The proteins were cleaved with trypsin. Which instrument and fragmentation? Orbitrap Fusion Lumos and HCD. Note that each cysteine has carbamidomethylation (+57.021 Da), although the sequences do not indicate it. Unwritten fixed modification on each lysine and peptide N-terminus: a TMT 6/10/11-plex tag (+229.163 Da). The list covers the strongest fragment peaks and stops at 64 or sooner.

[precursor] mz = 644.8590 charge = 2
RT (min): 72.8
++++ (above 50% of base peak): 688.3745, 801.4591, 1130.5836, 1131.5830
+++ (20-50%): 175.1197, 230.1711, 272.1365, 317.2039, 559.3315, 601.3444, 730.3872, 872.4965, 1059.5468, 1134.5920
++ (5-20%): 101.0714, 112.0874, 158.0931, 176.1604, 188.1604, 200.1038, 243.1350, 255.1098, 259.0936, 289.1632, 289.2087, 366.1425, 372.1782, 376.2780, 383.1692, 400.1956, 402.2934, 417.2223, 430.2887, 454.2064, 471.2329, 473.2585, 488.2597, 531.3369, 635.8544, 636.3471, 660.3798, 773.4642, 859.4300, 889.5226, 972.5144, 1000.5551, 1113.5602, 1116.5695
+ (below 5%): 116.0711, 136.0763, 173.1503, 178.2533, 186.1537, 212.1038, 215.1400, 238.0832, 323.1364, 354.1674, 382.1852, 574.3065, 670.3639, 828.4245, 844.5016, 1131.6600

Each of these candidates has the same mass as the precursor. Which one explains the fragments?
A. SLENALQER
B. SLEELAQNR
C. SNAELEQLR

B, namely SLEELAQNR. Tally of matched b and y ions: 7 for A, 15 for B and 3 for C.

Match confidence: 99%
Identified fragments:
| m/z | ion |
|---|---|
| 175.1197 | y1 |
| 289.1632 | y2 |
| 417.2223 | y3 |
| 488.2597 | y4 |
| 601.3444 | y5 |
| 730.3872 | y6 |
| 859.4300 | y7 |
| 972.5144 | y8 |
| 317.2039 | b1 |
| 430.2887 | b2 |
| 559.3315 | b3 |
| 688.3745 | b4 |
| 801.4591 | b5 |
| 872.4965 | b6 |
| 1000.5551 | b7 |
| 158.0931 | y1-NH3 |
| 272.1365 | y2-NH3 |
| 400.1956 | y3-NH3 |
| 471.2329 | y4-NH3 |
| 670.3639 | b4-H2O |
| 289.2087 | a1 |
| 402.2934 | a2 |
| 531.3369 | a3 |
| 660.3798 | a4 |
| 773.4642 | a5 |
| 844.5016 | a6 |
| 635.8544 | p-H2O(2+) |
| 636.3471 | p-NH3(2+) |
| 200.1038 | AQ internal |
| 215.1400 | LE-CO internal |
| 243.1350 | LE internal |
| 259.0936 | EE internal |
| 354.1674 | LEE-H2O internal |
| 372.1782 | LEE internal |
| 101.0714 | imm. Q |
| 112.0874 | imm. R-NH3 |
| 230.1711 | cleaved tag |